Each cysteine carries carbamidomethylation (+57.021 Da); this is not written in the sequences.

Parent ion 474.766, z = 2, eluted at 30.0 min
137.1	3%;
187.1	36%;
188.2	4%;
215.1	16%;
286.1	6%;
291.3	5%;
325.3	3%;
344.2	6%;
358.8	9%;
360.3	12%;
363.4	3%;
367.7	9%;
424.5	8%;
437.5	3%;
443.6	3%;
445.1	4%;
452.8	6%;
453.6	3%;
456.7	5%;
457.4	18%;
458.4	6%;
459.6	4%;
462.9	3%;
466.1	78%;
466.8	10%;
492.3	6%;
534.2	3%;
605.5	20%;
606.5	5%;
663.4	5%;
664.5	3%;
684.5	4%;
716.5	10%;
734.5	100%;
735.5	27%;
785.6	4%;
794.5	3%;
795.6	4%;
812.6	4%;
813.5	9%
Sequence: TIEIEAHK[Label:13C(6)15N(2)] [99%]
PTMs: a heavy SILAC label on K8
Matched intensity: 79%
Backbone bonds with an ion: 6 of 7
From protein: Riboflavin synthase (ribB, A0A0H3KH68)
Taxon: Staphylococcus aureus
Neutral mass: 947.517 Da
Residues whose order the peaks leave open: A6-H7
What each peak is:
137.1,y1-H2O
187.1,a2
215.1,b2
344.2,b3
358.8,y6-H2O^2
363.4,y3
367.7,y6^2
424.5,y7^2
457.4,b4
458.4,b4+i
466.1,precursor-H2O^2
466.8,precursor-NH3^2
492.3,y4
605.5,y5
606.5,y5+i
716.5,y6-H2O
734.5,y6
735.5,y6+i
794.5,b7

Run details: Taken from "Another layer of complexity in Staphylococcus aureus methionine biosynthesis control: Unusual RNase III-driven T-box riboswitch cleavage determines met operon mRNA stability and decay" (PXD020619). Sample source (organism): Staphylococcus aureus subsp. aureus str. Newman. For digestion, trypsin was used. Method used for fragmentation: CID. Expect fragment mass errors of up to 0.5 m/z.